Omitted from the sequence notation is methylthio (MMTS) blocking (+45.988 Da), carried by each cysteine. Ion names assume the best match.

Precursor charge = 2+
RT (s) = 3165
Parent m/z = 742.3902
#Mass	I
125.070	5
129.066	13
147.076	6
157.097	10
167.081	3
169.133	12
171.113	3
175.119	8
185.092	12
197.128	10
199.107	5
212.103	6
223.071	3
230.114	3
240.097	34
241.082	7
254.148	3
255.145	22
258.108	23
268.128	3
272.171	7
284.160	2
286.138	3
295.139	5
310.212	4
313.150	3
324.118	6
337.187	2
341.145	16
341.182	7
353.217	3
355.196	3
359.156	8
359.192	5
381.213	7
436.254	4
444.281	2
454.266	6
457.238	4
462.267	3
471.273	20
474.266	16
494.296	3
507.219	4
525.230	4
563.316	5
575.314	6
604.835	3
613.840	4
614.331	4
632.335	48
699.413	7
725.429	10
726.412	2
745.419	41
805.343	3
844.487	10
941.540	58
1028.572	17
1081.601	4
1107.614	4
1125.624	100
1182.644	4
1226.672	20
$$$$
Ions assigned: 175.119 y1+; 474.266 y4+; 575.314 y5+; 632.335 y6+; 745.419 y7+; 844.487 y8+; 941.540 y9+; 471.273 y9++; 1028.572 y10+; 1125.624 y11+; 563.316 y11++; 1226.672 y12+; 613.840 y12++; 258.108 b2+; 359.156 b3+; 457.238 y4-NH3+; 462.267 y9-H2O++; 1107.614 y11-H2O+; 604.835 y12-H2O++; 240.097 b2-H2O+; 241.082 b2-NH3+; 341.145 b3-H2O+; 525.230 b5-H2O+; 230.114 a2+; 157.097 PS-CO internal; 167.081 PS-H2O internal; 169.133 PV-CO internal; 171.113 IG internal; 185.092 PS internal; 197.128 PV internal; 199.107 TP internal; 268.128 TPS-H2O internal; 284.160 SPV internal; 286.138 TPS internal; 310.212 PVI internal; 381.213 PSPV internal; 494.296 PSPVI internal
Call: EQTPSPVIGTPTTR [near certain, 99%]
Modified residues: none
Calculated monoisotopic mass: 1482.7678 Da
Error: -1.3 ppm
Bond coverage: 10 of 13
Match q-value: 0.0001

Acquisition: The sample was taken from Marchantia polymorpha. The peptides result from digestion with trypsin. MS2 spectra: HCD, acquired on Orbitrap Exploris 480.